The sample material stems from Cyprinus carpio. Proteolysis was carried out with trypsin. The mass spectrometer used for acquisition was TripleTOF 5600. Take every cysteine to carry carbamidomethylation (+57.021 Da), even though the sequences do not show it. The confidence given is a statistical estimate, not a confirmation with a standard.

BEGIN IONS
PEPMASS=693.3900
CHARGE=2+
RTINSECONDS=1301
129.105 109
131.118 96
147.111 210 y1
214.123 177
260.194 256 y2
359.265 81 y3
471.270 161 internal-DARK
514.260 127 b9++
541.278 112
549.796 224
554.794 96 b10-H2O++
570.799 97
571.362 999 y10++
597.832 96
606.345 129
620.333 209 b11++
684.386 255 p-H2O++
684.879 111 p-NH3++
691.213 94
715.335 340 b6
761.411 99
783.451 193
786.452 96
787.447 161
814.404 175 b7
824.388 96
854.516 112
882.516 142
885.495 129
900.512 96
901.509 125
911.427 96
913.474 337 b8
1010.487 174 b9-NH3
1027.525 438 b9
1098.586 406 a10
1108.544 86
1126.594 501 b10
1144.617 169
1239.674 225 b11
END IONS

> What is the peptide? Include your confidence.
EDARKDVVNVLK, 99%

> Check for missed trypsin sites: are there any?
Yes, 2; the enzyme did not cut after R4 and K5.

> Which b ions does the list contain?
b6, b7, b8, b9, b10 and b11.